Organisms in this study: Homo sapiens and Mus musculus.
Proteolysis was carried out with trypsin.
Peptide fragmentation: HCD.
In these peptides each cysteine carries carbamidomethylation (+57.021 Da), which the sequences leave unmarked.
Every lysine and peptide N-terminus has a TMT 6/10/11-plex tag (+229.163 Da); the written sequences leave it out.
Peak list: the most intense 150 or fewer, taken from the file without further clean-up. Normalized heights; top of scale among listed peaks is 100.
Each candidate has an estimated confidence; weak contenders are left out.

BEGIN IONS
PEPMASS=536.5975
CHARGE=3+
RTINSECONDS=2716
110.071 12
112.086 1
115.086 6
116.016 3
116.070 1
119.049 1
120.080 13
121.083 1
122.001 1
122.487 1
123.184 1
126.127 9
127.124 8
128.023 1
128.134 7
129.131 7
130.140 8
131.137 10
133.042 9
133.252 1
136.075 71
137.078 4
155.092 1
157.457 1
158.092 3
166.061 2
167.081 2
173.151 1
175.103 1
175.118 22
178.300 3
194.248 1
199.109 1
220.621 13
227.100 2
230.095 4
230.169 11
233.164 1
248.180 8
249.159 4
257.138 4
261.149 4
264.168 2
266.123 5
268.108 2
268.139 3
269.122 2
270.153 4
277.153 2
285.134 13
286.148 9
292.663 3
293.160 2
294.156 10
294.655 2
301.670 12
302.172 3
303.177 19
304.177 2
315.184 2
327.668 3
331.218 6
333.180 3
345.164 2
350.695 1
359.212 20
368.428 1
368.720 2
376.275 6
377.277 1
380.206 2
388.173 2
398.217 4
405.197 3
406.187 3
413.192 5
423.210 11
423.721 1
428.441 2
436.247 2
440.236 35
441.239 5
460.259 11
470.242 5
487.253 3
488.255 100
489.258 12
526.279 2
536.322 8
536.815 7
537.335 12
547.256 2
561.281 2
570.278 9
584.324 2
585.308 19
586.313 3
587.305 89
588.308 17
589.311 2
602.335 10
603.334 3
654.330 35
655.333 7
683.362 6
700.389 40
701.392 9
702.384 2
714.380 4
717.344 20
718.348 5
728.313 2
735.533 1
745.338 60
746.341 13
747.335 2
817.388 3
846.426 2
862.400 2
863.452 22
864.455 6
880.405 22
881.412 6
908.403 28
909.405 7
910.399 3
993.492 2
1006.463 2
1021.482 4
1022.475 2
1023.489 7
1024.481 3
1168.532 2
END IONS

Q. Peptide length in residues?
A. The peptide is 10 residues long.

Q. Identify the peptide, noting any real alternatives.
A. EEPCYIFHQR
Assignment confidence: high, 99%

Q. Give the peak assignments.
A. y1 at 175.118, y2 at 303.177, y3 at 440.236, y3++ at 220.621, y4 at 587.305, y4++ at 294.156, y5 at 700.389, y5++ at 350.695, y6 at 863.452, y7 at 1023.489, b1 at 359.212, b2 at 488.255, b3 at 585.308, b4 at 745.338, b5 at 908.403, b6 at 1021.482, b9++ at 717.344, y1-NH3 at 158.092, y2-NH3 at 286.148, y3-NH3 at 423.210, y4-NH3 at 570.278, y5-NH3 at 683.362, y6-NH3 at 846.426, y6-NH3++ at 423.721, y7-NH3 at 1006.463, b2-H2O at 470.242, a1 at 331.218, a2 at 460.259, a5 at 880.405, a6 at 993.492, int(EP-CO) at 199.109, int(EP) at 227.100, int(YI-CO) at 249.159, int(FH-CO) at 257.138, int(HQ) at 266.123, int(YI) at 277.153, int(FH) at 285.134, int(IFH) at 398.217, int(FHQ) at 413.192, int(IFHQ) at 526.279, int(YIFH) at 561.281, imm H at 110.071, imm R-NH3 at 112.086, imm F at 120.080, imm C(cam) at 133.042, imm Y at 136.075, cleaved tag at 230.169, reporter at 126.127, reporter at 127.124, reporter at 128.134, reporter at 129.131, reporter at 130.140, reporter at 131.137, imm F isotope at 121.083, imm Y isotope at 137.078, y4++ isotope at 294.655, y2 isotope at 304.177, y3 isotope at 441.239, b2 isotope at 489.258, b3 isotope at 586.313, y4 isotope at 588.308, y4 2nd isotope at 589.311, y5 isotope at 701.392, b4 isotope at 746.341, y6 isotope at 864.455, a5 isotope at 881.412, b5 isotope at 909.405

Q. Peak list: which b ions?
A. b1, b2, b3, b4, b5, b6 and b9.